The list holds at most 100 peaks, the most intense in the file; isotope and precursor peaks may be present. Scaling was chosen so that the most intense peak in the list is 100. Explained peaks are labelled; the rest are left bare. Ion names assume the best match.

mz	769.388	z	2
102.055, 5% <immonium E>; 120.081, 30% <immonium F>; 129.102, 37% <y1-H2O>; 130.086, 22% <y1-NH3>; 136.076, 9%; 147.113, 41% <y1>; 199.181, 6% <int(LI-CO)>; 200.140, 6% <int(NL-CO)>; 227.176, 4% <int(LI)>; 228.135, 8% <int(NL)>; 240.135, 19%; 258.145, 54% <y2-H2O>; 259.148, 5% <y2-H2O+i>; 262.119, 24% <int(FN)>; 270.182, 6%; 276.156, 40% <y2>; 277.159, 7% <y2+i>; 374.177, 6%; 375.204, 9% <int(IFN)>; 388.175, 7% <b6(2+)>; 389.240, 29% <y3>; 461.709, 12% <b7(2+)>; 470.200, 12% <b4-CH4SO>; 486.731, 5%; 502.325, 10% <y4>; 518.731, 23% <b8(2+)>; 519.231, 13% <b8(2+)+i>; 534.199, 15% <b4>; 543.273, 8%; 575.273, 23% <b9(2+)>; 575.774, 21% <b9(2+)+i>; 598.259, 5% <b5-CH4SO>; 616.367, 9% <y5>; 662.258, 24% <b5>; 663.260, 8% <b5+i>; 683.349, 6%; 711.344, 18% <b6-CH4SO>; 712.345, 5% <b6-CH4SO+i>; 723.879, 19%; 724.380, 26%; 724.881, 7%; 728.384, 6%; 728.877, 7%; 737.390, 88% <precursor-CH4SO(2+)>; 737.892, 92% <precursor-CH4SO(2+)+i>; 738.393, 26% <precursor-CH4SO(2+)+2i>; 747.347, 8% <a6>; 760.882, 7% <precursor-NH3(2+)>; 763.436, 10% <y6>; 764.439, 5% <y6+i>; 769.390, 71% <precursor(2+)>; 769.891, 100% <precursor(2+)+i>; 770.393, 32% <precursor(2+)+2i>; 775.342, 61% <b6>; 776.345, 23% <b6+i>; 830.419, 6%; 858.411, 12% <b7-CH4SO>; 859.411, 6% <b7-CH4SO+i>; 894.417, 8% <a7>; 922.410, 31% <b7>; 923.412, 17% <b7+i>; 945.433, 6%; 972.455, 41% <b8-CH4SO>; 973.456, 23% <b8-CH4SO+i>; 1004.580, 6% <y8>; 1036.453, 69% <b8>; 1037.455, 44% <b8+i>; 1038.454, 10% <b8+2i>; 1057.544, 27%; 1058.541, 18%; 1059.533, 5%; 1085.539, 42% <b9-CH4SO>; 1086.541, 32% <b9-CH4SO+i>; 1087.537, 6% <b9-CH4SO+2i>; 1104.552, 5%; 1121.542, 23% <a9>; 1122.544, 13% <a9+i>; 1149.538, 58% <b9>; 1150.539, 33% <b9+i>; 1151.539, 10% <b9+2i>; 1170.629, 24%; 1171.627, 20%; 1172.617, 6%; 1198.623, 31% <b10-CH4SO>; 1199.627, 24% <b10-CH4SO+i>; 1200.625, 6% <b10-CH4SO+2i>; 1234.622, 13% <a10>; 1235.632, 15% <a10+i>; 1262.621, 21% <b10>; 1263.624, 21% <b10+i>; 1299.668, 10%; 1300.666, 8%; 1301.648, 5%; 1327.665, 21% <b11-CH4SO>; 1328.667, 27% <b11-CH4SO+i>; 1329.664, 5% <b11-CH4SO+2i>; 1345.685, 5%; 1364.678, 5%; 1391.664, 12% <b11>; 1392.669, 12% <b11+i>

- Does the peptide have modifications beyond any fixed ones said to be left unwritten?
  Yes, specifically oxidation on M1.

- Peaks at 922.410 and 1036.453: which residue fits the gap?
  Delta = 114.043; match: asparagine (N) (residue mass 114.043).

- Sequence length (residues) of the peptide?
  12 residues in total.

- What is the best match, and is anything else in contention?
  1. M[Oxidation]RDDQIFNLIEK, probability 99%

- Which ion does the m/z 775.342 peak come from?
  That's b6 at m/z 775.342, in other words the first 6 residues (MRDDQI), charge 1+.